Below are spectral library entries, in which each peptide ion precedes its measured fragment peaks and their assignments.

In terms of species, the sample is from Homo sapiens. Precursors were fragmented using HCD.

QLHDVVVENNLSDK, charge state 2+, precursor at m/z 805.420
110.072 16 imm H
129.103 10 y1-H2O+
150.342 6
154.974 6
155.077 5
160.719 6
169.811 7
175.118 10
214.154 12 a2+
224.139 10 b2-H2O+
227.734 8
247.076 13
253.094 10 internal-HD
261.157 7
262.141 8 y2+
294.953 9
304.162 15
332.195 18
349.172 20 y3+
360.159 35
361.200 13 b3-H2O+
379.211 11 b3+
407.284 12
462.262 10 y4+
473.246 16
477.214 33 b4-NH3+
562.432 10
575.294 14 b5-H2O+
576.286 20 b5-NH3+
606.266 31
675.351 17 b6-NH3+
684.846 92 y12++
690.343 15 y6+
787.428 13
787.904 16
796.406 75 prec-H2O++
796.905 100 prec-NH3++
918.447 48 y8+
1017.526 46 y9+
1116.595 34 y10+
1135.283 14
1145.573 18
1231.618 54 y11+
1368.678 17 y12+
Assignment confidence: near certain, 99%

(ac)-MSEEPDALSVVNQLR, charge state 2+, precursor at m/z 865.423
146.062 1 a1+
174.057 10 b1+
174.070 1
175.118 8 y1+
181.670 1
188.172 1
189.086 3 internal-SE-CO
195.195 1
199.071 11 internal-SE-H2O
201.637 1
213.086 7 internal-PD
214.185 1
217.081 25 internal-SE
241.081 1 internal-EE-H2O
243.079 7 b2-H2O+
259.091 3 internal-EE
261.089 6 b2+
284.123 18 internal-PDA
288.202 5 y2+
318.125 2
328.111 6 internal-SEE-H2O
344.124 2
346.090 2
346.124 29 internal-SEE
369.214 5
372.122 25 b3-H2O+
390.132 12 b3+
395.152 3
397.205 8 internal-PDAL
439.360 1
452.212 2
484.240 2 internal-PDALS
501.161 3 b4-H2O+
502.233 2
519.172 9 b4+
530.303 17 y4+
597.828 2 y11-NH3++
606.341 17 y11++
629.370 32 y5+
728.438 15 y6+
802.288 6 b7+
815.470 56 y7+
928.559 23 y8+
999.601 14 y9+
1114.612 7 y10+
1211.671 100 y11+
1277.566 2
1340.722 7 y12+
1341.705 2
Assignment confidence: near certain, 99%

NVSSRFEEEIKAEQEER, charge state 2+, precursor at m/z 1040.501
129.102 6
175.119 32 y1+
186.124 15 a2+
214.119 8 b2+
227.102 7
283.140 4 b3-H2O+
301.151 4 b3+
304.129 15
304.161 31 y2+
375.166 8
390.166 6
439.218 5
440.220 7
519.208 6
520.211 8
544.282 12 b5+
561.262 22 y4+
665.312 13
666.316 21
690.305 6 y5+
719.345 3
737.357 4
761.345 10 y6+
820.389 10 b7+
829.406 4
846.909 4 y13++
889.435 8 y7+
921.444 4 a8+
925.930 4
932.413 5 b8-NH3+
933.945 5 y15++
949.441 10 b8+
962.453 6
997.442 4
1002.521 19 y8+
1002.970 4
1010.483 10
1018.500 4
1019.489 5
1022.977 9
1023.482 19
1025.486 6
1031.495 25 prec-H2O++
1031.987 100 prec-NH3++
1050.481 3 a9+
1078.478 14 b9+
1131.562 12 y9+
1163.565 5 a10+
1191.563 10 b10+
1260.607 9 y10+
1319.657 12 b11+
1372.641 3
1389.644 8 y11+
1491.743 5 a13+
1492.727 4
1519.731 15 b13+
1536.714 12 y12+
1537.720 13 y12+ isotope
1749.856 4
1762.815 3 y14-NH3+
1776.838 11 b15+
1850.838 4
1905.867 10 b16+
1923.886 6
Assignment confidence: near certain, 99%

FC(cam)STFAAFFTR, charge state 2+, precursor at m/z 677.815
102.055 1
103.055 2
110.072 2
120.081 85 imm F
129.102 1
133.043 7 imm C(cam)
141.066 1
157.061 2
158.093 1 y1-NH3+
165.102 77
171.076 2
175.119 9 y1+
191.118 12 internal-FA-CO
202.086 2
217.097 11
219.113 2 internal-FA
220.075 2 internal-C(cam)S-CO
221.129 1 internal-TF-CO
248.070 4 internal-C(cam)S
249.123 2 internal-TF
255.150 2
259.139 3 y2-NH3+
270.109 2
272.176 4
274.119 2
276.166 4 y2+
280.111 14 a2+
286.121 3
288.119 1
290.150 3 internal-FAA
291.080 14
300.135 2
304.129 12
308.106 31 b2+
313.097 2
318.145 4
331.107 5 internal-C(cam)ST-H2O
349.117 3 internal-C(cam)ST
377.129 3 b3-H2O+
389.182 2
395.138 3 b3+
406.209 3 y3-NH3+
423.235 9 y3+
460.164 3
460.221 2
478.177 5 b4-H2O+
496.187 1 b4+
506.255 2
515.262 2 y9-H2O++
553.281 2 y4-NH3+
570.304 14 y4+
624.317 2 y5-NH3+
641.340 27 y5+
643.366 2
712.377 45 y6+
723.883 2
859.445 36 y7+
960.493 29 y8+
1003.509 2
1011.505 6
1012.493 3
1029.510 3 y9-H2O+
1047.526 100 y9+
1207.554 8 y10+
Assignment confidence: near certain, 99%